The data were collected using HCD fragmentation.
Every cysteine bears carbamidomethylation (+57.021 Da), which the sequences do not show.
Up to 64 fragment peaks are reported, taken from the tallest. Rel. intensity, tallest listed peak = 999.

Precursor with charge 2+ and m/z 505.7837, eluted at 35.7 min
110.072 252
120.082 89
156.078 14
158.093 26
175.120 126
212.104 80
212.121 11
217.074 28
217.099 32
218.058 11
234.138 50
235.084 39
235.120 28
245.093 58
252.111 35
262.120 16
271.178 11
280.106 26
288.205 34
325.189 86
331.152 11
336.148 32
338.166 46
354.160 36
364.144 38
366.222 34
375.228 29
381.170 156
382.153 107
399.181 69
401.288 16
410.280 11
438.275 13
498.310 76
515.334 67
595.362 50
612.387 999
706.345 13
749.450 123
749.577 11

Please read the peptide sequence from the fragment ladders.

In neutral form, the 2+ precursor at m/z 505.7837 has a mass of 1009.553 Da.

y series from the C-terminal end, starting value H2O + H+ (19.018):
y1 175.120: +156.102 = R
y2 288.205: +113.085 = L/I
y3 401.288: +113.083 = L/I
y4 515.334: +114.046 = N
y5 612.387: +97.053 = P
y6 749.450: +137.063 = H
How far from the last y ion to MH+? 261.11 = perhaps F + N (order unknown)

The b ladder begins at 1.007 (a proton) and is read from the N-terminus:
b2 262.120: +261.113 = perhaps F + N (order unknown)
b3 399.181: +137.061 = H

Result: [261.113 Da]HPNLLR, incomplete where a mass is shown. L = Leu or Ile.

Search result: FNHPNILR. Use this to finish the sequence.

FN accounts for the 261.113 gap (calc. 261.111).
Its calculated mass is 1009.546 Da, and the precursor gives 1009.553.

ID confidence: 0.99
Fragment matches:
* 110.072 = imm H
* 120.082 = imm F
* 158.093 = y(1)-NH3
* 175.120 = y(1)
* 212.104 = internal PN
* 235.120 = internal HP
* 245.093 = b(2)-NH3
* 252.111 = internal NH
* 262.120 = b(2)
* 271.178 = y(2)-NH3
* 288.205 = y(2)
* 325.189 = internal PNI
* 375.228 = y(6)++
* 381.170 = b(3)-H2O
* 382.153 = b(3)-NH3
* 399.181 = b(3)
* 401.288 = y(3)
* 438.275 = internal PNIL
* 498.310 = y(4)-NH3
* 515.334 = y(4)
* 595.362 = y(5)-NH3
* 612.387 = y(5)
* 749.450 = y(6)